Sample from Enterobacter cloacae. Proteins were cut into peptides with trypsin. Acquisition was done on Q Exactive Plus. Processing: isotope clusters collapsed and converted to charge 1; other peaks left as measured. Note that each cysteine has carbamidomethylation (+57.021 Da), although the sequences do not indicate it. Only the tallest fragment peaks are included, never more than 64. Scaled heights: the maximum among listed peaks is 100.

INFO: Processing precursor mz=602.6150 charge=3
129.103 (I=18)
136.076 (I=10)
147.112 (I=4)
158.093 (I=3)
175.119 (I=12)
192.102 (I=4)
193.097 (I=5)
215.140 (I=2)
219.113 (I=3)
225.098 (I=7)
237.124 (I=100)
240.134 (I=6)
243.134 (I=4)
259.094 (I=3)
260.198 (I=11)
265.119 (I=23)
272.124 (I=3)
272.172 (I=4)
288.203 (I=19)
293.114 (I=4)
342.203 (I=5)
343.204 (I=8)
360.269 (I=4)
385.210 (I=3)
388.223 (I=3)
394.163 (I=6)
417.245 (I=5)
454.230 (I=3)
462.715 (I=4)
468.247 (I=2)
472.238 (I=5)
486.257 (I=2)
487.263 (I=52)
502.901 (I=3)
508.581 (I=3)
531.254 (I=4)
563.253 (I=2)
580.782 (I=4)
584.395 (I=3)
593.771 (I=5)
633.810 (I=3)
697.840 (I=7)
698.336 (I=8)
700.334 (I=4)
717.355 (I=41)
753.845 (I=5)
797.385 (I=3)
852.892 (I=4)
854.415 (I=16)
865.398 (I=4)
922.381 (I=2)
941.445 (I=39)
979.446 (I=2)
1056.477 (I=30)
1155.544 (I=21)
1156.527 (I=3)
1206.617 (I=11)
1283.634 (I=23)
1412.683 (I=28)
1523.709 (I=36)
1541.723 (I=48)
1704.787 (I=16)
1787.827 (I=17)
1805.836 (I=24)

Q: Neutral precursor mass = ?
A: The neutral mass is 1804.823 Da, from (m/z − 1.00728) × 3.

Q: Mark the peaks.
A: 136.076 is imm Y; 158.093 is y1-NH3; 175.119 is y1; 215.140 is EL-CO internal; 225.098 is SH internal; 237.124 is a2; 243.134 is EL internal; 259.094 is EE internal; 265.119 is b2; 288.203 is y2; 293.114 is YE internal; 343.204 is KVD internal; 394.163 is b3; 417.245 is y3; 462.715 is y8-NH3++; 472.238 is EKVD internal; 486.257 is EEKV internal; 633.810 is y11-NH3++; 697.840 is y12-H2O++; 698.336 is y12-NH3++; 700.334 is y6-NH3; 717.355 is y6; 852.892 is y14++; 854.415 is y7; 865.398 is b7; 941.445 is y8; 1056.477 is y9; 1155.544 is y10; 1283.634 is y11; 1412.683 is y12; 1523.709 is y13-H2O; 1541.723 is y13; 1704.787 is y14; 1805.836 is precursor

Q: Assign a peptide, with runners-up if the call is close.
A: TYEEKVDSHNGEELR - 99%